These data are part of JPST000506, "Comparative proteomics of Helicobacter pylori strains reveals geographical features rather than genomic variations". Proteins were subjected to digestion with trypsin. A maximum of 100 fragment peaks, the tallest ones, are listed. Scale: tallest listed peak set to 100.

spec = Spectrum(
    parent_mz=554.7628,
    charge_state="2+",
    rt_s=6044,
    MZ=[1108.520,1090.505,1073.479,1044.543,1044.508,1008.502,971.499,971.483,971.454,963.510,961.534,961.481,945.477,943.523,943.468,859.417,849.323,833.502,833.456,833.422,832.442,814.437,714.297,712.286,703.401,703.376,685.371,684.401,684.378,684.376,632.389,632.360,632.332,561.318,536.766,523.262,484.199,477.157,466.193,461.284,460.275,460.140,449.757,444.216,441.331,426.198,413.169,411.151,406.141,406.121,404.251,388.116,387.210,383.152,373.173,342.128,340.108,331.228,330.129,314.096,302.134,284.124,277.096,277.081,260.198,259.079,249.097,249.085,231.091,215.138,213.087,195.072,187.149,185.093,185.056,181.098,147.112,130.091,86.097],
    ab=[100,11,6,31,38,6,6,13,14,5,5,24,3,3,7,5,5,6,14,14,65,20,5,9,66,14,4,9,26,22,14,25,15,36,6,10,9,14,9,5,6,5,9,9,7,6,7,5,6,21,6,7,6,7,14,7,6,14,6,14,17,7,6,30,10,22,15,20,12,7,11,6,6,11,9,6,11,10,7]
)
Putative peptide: M[Oxidation]EEAATEAIK
Conf.: firm, 99%
Chemical formula: C45H77N11O19S
Calculated monoisotopic mass: 1107.5118 Da
Share of listed intensity explained: 52%
Bond coverage: 9 of 9
Source protein: Phosphate acyltransferase (plsX, O24993)
Measured neutral mass: 1107.511 Da
Order not shown by the fragments: none
Interpreted peaks: Imm-L/I = 86.097 | y1 = 147.112 | b2-CH4SO = 213.087 | b2-H2O = 259.079 | y2 = 260.198 | b2 = 277.081 | int ATE-H2O = 284.124 | int ATE = 302.134 | int EEA = 330.129 | y3 = 331.228 | b3-CH4SO = 342.128 | int EAAT = 373.173 | b3-H2O = 388.116 | b3 = 406.121 | y4 = 460.275 | b4 = 477.157 | b5-CH4SO = 484.199 | y5 = 561.318 | y6 = 632.360 | y7 = 703.401 | y8-H2O = 814.437 | y8 = 832.442 | b8 = 849.323 | y9-H2O = 943.468 | y9 = 961.481 | precursor = 1108.520